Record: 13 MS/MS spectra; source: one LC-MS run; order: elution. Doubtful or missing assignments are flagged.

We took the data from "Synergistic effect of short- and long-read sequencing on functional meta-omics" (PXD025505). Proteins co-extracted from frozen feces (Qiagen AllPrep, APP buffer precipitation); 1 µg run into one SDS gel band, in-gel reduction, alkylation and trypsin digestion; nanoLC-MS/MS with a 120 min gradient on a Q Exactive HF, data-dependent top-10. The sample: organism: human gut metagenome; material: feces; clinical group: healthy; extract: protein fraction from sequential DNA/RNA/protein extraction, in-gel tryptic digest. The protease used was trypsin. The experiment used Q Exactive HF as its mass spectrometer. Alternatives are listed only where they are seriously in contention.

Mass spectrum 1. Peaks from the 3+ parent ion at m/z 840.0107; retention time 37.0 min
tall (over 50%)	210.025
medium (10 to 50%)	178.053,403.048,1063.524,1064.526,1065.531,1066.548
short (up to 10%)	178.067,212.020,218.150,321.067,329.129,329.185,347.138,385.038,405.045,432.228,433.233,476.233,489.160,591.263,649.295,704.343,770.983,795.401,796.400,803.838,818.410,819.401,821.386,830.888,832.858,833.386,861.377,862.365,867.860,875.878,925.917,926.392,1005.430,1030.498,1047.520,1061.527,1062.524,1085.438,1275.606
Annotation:
y2 +AK: 218.15
y4 +EE: 476.23
y5 +D: 591.26
y6 +I: 704.34
y11: 1275.61
y16(2+): 875.88
y18(2+) +C[Carbamidomethyl]V: 1005.43
b4: 347.14
y3-18: 329.19
b4-18: 329.13
b5-18: 489.16
Proposed peptide: GMGTC[Carbamidomethyl]C[Carbamidomethyl]VSGC[Carbamidomethyl]GNDNDVKIDEEAK isolated at M+2 (90%)
Molecular formula: C96H158N30O41S4 | Calculated mass: 2515.0084 Da

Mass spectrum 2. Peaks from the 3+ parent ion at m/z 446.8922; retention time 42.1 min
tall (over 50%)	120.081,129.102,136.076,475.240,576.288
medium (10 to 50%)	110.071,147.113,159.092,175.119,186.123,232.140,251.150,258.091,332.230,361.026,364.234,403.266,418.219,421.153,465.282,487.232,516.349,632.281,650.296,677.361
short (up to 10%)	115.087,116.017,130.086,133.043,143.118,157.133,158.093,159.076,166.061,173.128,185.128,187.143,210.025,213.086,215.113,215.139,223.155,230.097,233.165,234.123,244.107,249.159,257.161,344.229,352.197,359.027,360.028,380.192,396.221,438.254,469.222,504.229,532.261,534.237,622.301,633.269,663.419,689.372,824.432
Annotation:
y1 +R: 175.12
y2 +G: 232.14
y3 +W: 418.22
y4 +G: 475.24
y5 +T: 576.29
y6 +I: 689.37
b4: 487.23
b5 +Y: 650.30
y1-17: 158.09
y2-17: 215.11
b4-18: 469.22
b5-18: 632.28
b5-17: 633.27
a5: 622.30
int PC[Carbamidomethyl]Y: 421.15
int PC[Carbamidomethyl]YI: 534.24
immonium C(cam): 133.04
immonium Y: 136.08
immonium W: 159.09
Proposed peptide: KTPC[Carbamidomethyl]YITGWGR (99%)
Molecular formula: C60H91N17O16S | Calculated mass: 1337.6550 Da

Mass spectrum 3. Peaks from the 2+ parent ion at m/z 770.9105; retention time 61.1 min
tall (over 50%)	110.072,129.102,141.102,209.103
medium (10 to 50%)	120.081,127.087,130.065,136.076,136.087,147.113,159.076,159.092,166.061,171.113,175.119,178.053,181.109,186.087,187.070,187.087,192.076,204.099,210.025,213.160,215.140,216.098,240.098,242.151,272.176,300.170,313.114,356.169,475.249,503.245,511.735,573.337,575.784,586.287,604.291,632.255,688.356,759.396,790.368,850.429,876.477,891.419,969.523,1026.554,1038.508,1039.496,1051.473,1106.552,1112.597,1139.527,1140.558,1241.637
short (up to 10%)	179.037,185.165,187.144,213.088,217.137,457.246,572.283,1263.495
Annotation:
y2 +QG: 204.10
y5 +KLQ: 573.34
y6 +D: 688.36
y7 +A: 759.40
y9 +PI: 969.52
y10 +G: 1026.55
y12 +TN: 1241.64
b2 +LW: 300.17
b5 +TNG: 572.28
y2-18: 186.09
y2-17: 187.07
a2: 272.18
immonium W: 159.09
Proposed peptide: LWTNGPIADKLQQG (99%)
Molecular formula: C69H109N19O21 | Calculated mass: 1539.8045 Da

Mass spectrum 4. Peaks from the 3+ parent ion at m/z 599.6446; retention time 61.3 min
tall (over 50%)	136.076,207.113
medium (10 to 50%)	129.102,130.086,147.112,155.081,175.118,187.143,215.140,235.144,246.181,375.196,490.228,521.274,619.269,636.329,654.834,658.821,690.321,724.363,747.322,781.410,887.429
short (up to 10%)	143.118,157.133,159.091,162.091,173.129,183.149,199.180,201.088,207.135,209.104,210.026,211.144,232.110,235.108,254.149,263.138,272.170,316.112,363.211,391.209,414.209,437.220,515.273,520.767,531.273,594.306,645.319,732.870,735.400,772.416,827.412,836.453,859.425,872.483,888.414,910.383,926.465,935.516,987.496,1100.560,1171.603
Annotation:
y1 +K: 147.11
y2 +V: 246.18
y5 +NFE: 636.33
y6 +V: 735.40
y8 +DH: 987.50
y9 +L: 1100.56
y10 +A: 1171.60
y11(2+) +H: 654.83
y13(2+) +GV: 732.87
y14(2+) +P: 781.41
y14(3+): 521.27
b2 +SF: 235.11
y1-18: 129.10
y1-17: 130.09
y13-17(2+): 724.36
y14-18(2+): 772.42
a2: 207.11
int PGV: 254.15
int PGVH: 391.21
int VNFE: 490.23
Proposed peptide: SFPGVHALDHVNFEVK isolated at M+1 (99%)
Molecular formula: C83H122N22O23 | Calculated mass: 1794.9053 Da

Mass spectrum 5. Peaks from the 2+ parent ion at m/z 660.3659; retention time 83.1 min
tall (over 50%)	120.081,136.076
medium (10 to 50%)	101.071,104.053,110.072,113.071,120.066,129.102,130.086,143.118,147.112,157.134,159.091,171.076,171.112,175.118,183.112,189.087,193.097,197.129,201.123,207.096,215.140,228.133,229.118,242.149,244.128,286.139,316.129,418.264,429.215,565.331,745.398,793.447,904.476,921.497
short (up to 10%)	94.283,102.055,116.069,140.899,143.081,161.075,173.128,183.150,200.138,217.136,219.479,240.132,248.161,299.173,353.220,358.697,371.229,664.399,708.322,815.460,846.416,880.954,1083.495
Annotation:
y1 +K: 147.11
y2 +T: 248.16
y4 +GL: 418.26
y5 +F: 565.33
y6 +V: 664.40
y7 +E: 793.45
y8 +Q: 921.50
b2 +LD: 229.12
b3 +G: 286.14
y1-18: 129.10
y1-17: 130.09
y8-17: 904.48
a2: 201.12
int GLQ: 299.17
immonium Q: 101.07
immonium E: 102.06
immonium F: 120.08
Proposed peptide: LDGLQEVFGLTK (99%)
Molecular formula: C60H98N14O19 | Calculated mass: 1318.7133 Da

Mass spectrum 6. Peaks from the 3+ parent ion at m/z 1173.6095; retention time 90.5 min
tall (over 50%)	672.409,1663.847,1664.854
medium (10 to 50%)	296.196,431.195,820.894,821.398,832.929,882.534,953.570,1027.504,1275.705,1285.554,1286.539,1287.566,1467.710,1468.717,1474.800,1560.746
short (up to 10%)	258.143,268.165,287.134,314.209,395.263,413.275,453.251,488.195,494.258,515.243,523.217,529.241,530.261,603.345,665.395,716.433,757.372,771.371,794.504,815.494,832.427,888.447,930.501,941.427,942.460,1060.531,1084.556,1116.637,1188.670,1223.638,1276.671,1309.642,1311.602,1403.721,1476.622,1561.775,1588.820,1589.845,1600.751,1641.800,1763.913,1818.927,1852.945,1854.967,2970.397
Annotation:
y6: 603.35
y7 +L: 716.43
y8 +V: 815.49
y12: 1309.64
y14 +GT: 1467.71
y16 +PV: 1663.85
y16(2+): 832.43
b3 +VIT: 314.21
b4 +V: 413.28
b15(2+): 820.89
b17 +IV: 1852.95
b3-18: 296.20
b4-18: 395.26
int VGT: 258.14
int NTA: 287.13
int PQNLIV: 665.40
b15(2+) M+1: 821.40
y16(2+) M+1: 832.93
y14 M+1: 1468.72
y16 M+1: 1664.85
Proposed peptide: VITVDGDAC[Carbamidomethyl]EKPQNLIVPVGTSYEDVLNTAGLK isolated at M+3 (90%)
Molecular formula: C153H251N39O53S | Calculated mass: 3514.7865 Da

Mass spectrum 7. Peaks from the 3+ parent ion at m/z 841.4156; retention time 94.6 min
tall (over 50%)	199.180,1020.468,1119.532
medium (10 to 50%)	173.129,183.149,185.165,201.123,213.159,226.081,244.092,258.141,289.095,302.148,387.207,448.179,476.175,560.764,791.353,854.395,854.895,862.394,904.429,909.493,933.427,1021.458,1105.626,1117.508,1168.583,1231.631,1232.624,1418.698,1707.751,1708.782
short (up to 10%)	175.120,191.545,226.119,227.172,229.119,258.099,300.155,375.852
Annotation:
y1 +R: 175.12
y6: 791.35
y7 +A: 862.39
y8 +A: 933.43
y9 +S: 1020.47
y10 +V: 1119.53
y11 +L: 1232.62
y12 +W: 1418.70
y15(2+) +SSD: 854.40
b2 +LL: 227.17
b3 +C[Carbamidomethyl]: 387.21
a2: 199.18
int SL-28: 173.13
int LV-28: 185.17
int SL: 201.12
int LV: 213.16
int C[Carbamidomethyl]GA: 289.10
int SSDW: 476.18
y15(2+) M+1: 854.90
Proposed peptide: LLC[Carbamidomethyl]GASLVSSDWLVSAAHC[Carbamidomethyl]VYGR isolated at M+1 (99%)
Molecular formula: C110H173N31O33S2 | Calculated mass: 2520.2253 Da

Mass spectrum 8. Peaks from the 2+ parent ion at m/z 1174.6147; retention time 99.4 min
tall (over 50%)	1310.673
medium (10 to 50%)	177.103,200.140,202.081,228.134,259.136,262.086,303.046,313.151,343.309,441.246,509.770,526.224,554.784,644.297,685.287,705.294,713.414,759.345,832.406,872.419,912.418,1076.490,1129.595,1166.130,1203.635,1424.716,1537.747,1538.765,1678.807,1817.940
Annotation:
y6: 759.35
y7 +I: 872.42
y11: 1310.67
y12 +N: 1424.72
Proposed peptide: YLTGFEVLNPELVIC[Carbamidomethyl]HLDSK isolated at M+1 (60%)

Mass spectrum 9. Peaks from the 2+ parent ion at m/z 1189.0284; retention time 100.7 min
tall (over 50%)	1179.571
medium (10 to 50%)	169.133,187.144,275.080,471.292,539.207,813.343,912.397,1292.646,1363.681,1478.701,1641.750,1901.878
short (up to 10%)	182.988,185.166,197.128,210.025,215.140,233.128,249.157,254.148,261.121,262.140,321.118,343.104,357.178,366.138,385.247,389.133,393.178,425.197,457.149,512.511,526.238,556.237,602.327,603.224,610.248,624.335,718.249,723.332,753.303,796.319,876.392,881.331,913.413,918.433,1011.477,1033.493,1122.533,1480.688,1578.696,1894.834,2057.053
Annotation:
y2 +DK: 262.14
y3 +M: 393.18
y4 +Y: 556.24
y6 +QE: 813.34
y7 +V: 912.40
y8 +V: 1011.48
y10 +PA: 1179.57
y11 +L: 1292.65
y12 +A: 1363.68
y13 +D: 1478.70
y14 +Y: 1641.75
y16 +PY: 1901.88
y4-17: 539.21
y6-17: 796.32
b3-18: 343.10
b4-18: 457.15
b6-17: 718.25
int PY-28: 233.13
int PY: 261.12
int C[Carbamidomethyl]N: 275.08
int PYYDA: 610.25
int PAVVQE: 624.34
int PYYDAL: 723.33
Proposed peptide: EAC[Carbamidomethyl]NPYYDALPAVVQEYMDK isolated at M+1 (90%); EAC[Carbamidomethyl]N[Deamidated]PYYDALPAVVQEYMDK (5%)
A deamidated peptide is hard to tell from a heavier isotope of the unmodified one.
Molecular formula: C105H154N24O35S2 | Calculated mass: 2375.0450 Da

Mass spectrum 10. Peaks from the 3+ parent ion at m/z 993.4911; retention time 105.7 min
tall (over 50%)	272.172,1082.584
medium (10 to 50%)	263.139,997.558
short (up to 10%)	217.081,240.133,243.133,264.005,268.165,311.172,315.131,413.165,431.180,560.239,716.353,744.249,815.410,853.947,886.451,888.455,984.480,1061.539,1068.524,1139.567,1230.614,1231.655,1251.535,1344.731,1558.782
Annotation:
y2 +PR: 272.17
y6: 716.35
y7 +V: 815.41
y8 +A: 886.45
y10 +PV: 1082.58
b4: 431.18
b4-18: 413.17
b5-18: 560.24
int DT: 217.08
int LE: 243.13
int PVA: 268.17
int ANE: 315.13
Proposed peptide: DVDTFLGYANEENLEAIPVAVVTEDPR isolated at M+2 (55%)

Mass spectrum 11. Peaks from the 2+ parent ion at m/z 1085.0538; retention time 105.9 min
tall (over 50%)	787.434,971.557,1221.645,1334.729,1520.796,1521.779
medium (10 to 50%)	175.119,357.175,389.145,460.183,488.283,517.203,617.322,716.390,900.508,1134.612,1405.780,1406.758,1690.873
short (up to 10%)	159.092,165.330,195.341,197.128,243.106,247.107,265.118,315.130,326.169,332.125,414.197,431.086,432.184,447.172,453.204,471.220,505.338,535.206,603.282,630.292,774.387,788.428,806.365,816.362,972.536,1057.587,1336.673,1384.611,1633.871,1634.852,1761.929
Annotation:
y1 +R: 175.12
y4 +ELA: 488.28
y5 +E: 617.32
y6 +V: 716.39
y7 +A: 787.43
y8 +I: 900.51
y9 +A: 971.56
y10 +Y: 1134.61
y11 +S: 1221.65
y12 +L: 1334.73
y13 +A: 1405.78
y14 +D: 1520.80
y15 +L: 1633.87
y16 +G: 1690.87
y17 +A: 1761.93
b6: 535.21
b3-18: 332.13
b4-18: 389.15
b5-18: 460.18
b6-18: 517.20
b7-18: 630.29
b9-18: 816.36
a2: 265.12
int GGAG: 243.11
int AGLD: 357.18
Proposed peptide: EYGGAGLDALSYAIAVEELAR isolated at M+1 (99%)
Molecular formula: C96H150N24O33 | Calculated mass: 2167.0797 Da

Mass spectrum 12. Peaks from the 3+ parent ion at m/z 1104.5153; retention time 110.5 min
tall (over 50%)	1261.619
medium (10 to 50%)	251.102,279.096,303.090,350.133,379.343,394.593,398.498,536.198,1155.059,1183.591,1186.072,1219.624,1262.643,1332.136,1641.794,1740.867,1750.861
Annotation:
y10: 1183.59
y14: 1641.79
y15 +V: 1740.87
b2 +YD: 279.10
b3 +A: 350.13
b5 +AD: 536.20
a2: 251.10
Proposed peptide: YDAADIYEC[Carbamidomethyl]PVC[Carbamidomethyl]IVESEIHMVQALEDIK isolated at M+1 (60%)

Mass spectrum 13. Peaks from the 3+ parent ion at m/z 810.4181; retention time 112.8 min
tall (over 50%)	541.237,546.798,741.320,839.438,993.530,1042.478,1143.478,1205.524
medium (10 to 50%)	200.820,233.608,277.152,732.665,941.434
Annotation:
y4: 541.24
y6 +AE: 741.32
y8 +SL: 941.43
y9 +T: 1042.48
y10 +Y: 1205.52
b8: 839.44
b10-18: 993.53
int IY: 277.15
Proposed peptide: VPETLGEIATVIYTSLAEC[Carbamidomethyl]YAK isolated at M+1 (60%)